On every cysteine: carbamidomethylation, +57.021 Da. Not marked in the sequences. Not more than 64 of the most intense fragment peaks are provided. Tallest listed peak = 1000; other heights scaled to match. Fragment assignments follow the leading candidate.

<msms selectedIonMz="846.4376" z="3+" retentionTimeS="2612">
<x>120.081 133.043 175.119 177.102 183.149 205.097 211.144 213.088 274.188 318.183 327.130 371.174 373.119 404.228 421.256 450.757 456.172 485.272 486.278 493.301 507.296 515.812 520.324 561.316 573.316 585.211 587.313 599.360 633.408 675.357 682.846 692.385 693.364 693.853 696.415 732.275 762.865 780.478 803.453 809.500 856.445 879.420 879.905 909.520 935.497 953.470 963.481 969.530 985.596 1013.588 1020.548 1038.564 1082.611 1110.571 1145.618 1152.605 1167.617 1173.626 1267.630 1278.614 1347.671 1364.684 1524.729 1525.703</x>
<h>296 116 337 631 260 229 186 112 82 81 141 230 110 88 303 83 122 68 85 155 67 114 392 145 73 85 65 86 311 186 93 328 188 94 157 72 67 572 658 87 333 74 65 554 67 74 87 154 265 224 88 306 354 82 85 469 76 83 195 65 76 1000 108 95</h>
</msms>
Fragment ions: 175.119 y1 +R | 274.188 y2 +V | 421.256 y3 +F | 520.324 y4 +V | 633.408 y5 +I | 780.478 y6 +F | 909.520 y7 +E | 1038.564 y8 +E | 1152.605 y9 +N | 1267.630 y10 +D | 1364.684 y11 +P | 682.846 y11++ | 1524.729 y12 +C | 762.865 y12++ | 1110.571 y18++ | 205.097 b2 +GF | 318.183 b3 +I | 561.316 b5 +SR | 675.357 b6 +N | 803.453 b7 +K | 450.757 b8++ +P | 1013.588 b9 +L | 507.296 b9++ | 1173.626 b10 +C | 587.313 b10++ | 879.420 b15++ | 404.228 y3-NH3 | 1020.548 y8-H2O | 1347.671 y11-NH3 | 177.102 a2 | 985.596 a9 | 183.149 int PL-CO | 211.144 int PL | 213.088 int PD | 327.130 int PDN | 371.174 int PLC | 373.119 int CPD | 456.172 int PDNE | 486.278 int SRNK | 585.211 int PDNEE | 120.081 immonium F | 133.043 immonium C(cam)
Peptide matches: {"GFISRNKPLCPDNEEFIVFVR": "99%"}
PTMs: only the fixed ones
Error: +0.5 ppm
Cleavages seen: 18 of 20

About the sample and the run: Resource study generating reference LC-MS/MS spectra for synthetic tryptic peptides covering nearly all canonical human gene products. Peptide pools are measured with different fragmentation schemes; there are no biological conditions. Recorded for this sample: run type: standard. Fragmentation was done with HCD. Source: synthetic peptides.